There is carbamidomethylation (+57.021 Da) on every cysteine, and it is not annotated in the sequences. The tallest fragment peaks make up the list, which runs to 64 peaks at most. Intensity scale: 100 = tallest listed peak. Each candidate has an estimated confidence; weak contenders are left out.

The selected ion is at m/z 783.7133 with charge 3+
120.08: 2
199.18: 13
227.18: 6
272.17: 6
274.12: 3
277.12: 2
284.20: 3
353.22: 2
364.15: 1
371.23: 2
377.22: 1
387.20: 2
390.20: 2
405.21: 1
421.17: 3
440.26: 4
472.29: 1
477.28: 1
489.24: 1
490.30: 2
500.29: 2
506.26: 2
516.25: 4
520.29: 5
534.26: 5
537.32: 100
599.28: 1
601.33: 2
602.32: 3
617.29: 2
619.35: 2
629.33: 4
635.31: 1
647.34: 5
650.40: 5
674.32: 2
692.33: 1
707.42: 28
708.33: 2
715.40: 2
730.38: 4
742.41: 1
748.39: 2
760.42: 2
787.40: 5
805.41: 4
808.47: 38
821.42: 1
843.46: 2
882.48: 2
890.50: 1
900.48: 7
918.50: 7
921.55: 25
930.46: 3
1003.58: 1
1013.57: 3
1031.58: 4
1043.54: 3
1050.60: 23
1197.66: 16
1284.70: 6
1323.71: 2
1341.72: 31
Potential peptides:
1. SLLTRDEDLPSGDELGAEFER: 60%
Observed mass: 2348.118 Da
Annotated peaks:
120.08: 2 Imm-F
199.18: 13 ?
227.18: 6 ?
272.17: 6 ?
274.12: 3 ?
277.12: 2 ?
284.20: 3 ?
353.22: 2 ?
364.15: 1 ?
371.23: 2 ?
377.22: 1 ?
387.20: 2 ?
390.20: 2 ?
405.21: 1 ?
421.17: 3 ?
440.26: 4 ?
472.29: 1 ?
477.28: 1 ?
489.24: 1 ?
490.30: 2 ?
500.29: 2 ?
506.26: 2 ?
516.25: 4 ?
520.29: 5 ?
534.26: 5 ?
537.32: 100 ?
599.28: 1 ?
601.33: 2 ?
602.32: 3 ?
617.29: 2 ?
619.35: 2 ?
629.33: 4 ?
635.31: 1 ?
647.34: 5 ?
650.40: 5 ?
674.32: 2 ?
692.33: 1 ?
707.42: 28 ?
708.33: 2 y6
715.40: 2 ?
730.38: 4 ?
742.41: 1 ?
748.39: 2 ?
760.42: 2 ?
787.40: 5 ?
805.41: 4 ?
808.47: 38 ?
821.42: 1 y7
843.46: 2 ?
882.48: 2 ?
890.50: 1 ?
900.48: 7 ?
918.50: 7 ?
921.55: 25 ?
930.46: 3 b8
1003.58: 1 ?
1013.57: 3 ?
1031.58: 4 ?
1043.54: 3 b9
1050.60: 23 ?
1197.66: 16 ?
1284.70: 6 ?
1323.71: 2 ?
1341.72: 31 ?
Further peaks fit a co-eluting peptide: LLGSFELTGIPPAPR [z=2] - b2 227.18, y2 272.17, b3 284.20, b4 371.23, y4 440.26, y5 537.32, b6 647.34, y6 650.40, y7 707.42, b7 760.42, y8 808.47, b9 918.50, y9 921.55, b10 1031.58, y10 1050.60, y11 1197.66, y12 1284.70, y13 1341.72

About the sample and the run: The material is from Mycobacterium tuberculosis H37Rv. For digestion, trypsin was used. These spectra were measured on Orbitrap Eclipse.